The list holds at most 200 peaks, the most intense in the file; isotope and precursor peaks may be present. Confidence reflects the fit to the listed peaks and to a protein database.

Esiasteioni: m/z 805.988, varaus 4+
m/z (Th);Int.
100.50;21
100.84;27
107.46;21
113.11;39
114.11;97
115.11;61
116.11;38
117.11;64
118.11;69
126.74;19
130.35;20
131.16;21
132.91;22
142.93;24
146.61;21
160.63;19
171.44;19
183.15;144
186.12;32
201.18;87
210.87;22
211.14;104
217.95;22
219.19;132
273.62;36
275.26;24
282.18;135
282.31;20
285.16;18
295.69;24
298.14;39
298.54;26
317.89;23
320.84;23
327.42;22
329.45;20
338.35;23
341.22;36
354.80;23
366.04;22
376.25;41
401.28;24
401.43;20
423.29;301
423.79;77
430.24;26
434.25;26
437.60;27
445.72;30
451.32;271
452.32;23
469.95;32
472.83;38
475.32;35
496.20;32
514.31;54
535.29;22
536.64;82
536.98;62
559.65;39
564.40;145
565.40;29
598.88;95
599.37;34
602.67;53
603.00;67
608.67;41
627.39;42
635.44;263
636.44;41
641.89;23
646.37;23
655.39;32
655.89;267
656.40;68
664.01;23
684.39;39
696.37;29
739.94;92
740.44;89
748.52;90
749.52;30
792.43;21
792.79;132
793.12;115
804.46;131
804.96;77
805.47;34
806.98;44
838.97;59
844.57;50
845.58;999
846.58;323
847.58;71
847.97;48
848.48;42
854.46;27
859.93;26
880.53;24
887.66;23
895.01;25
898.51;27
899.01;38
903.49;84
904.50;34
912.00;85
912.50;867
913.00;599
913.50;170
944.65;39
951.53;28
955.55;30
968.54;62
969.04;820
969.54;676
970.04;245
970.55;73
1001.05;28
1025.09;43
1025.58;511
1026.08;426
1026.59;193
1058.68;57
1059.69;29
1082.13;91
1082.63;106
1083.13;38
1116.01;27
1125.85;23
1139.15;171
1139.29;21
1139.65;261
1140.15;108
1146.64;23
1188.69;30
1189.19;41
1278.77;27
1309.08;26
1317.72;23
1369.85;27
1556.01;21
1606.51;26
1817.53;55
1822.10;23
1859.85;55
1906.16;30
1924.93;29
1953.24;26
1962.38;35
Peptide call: [iTRAQ8plex]-AVSTTK[iTRAQ8plex]NPAESEIIINVPLAIK[iTRAQ8plex] (99%)
Calculated mass: 3219.9210 Da | Explained intensity: 75% | Bonds covered: 16 of 21 | Precursor neutral mass: 3219.923 Da | Residues the ladder does not order: S3-K6, P8-A9, E10-S11
Peak labels: 451.32 -> y1, 564.40 -> y2, 635.44 -> y3, 748.52 -> y4, 845.58 -> y5, 423.29 -> y5^2, 944.65 -> y6, 472.83 -> y6^2, 1058.68 -> y7, 376.25 -> b1, 475.32 -> b2, 598.88 -> b6^2, 655.89 -> b7^2, 739.94 -> b9^2, 847.97 -> b11^2, 912.50 -> b12^2, 969.04 -> b13^2, 1025.58 -> b14^2, 1082.13 -> b15^2, 1139.15 -> b16^2, 1188.69 -> b17^2, 838.97 -> b11-H2O^2, 903.49 -> b12-H2O^2, 183.15 -> internal-PL-CO, 211.14 -> internal-PL, 282.18 -> internal-PLA, 298.14 -> internal-PAE, 341.22 -> internal-IIN, 113.11 -> reporter, 114.11 -> reporter, 115.11 -> reporter, 116.11 -> reporter, 117.11 -> reporter, 118.11 -> reporter, 423.79 -> y5^2 iso1, 452.32 -> y1 iso1, 565.40 -> y2 iso1, 599.37 -> b6^2 iso1, 636.44 -> y3 iso1, 656.40 -> b7^2 iso1, 740.44 -> b9^2 iso1, 749.52 -> y4 iso1, 846.58 -> y5 iso1, 847.58 -> y5 iso2, 848.48 -> b11^2 iso1, 913.00 -> b12^2 iso1, 913.50 -> b12^2 iso2, 969.54 -> b13^2 iso1, 970.04 -> b13^2 iso2, 970.55 -> b13^2 iso3, 1026.08 -> b14^2 iso1, 1026.59 -> b14^2 iso2, 1059.69 -> y7 iso1, 1082.63 -> b15^2 iso1, 1083.13 -> b15^2 iso2, 1139.65 -> b16^2 iso1, 1140.15 -> b16^2 iso2, 1189.19 -> b17^2 iso1

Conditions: Sample source (organism): Phaeodactylum tricornutum. The sample: material: cells; fraction: fraction 1. For these measurements the instrument was LTQ Orbitrap Velos.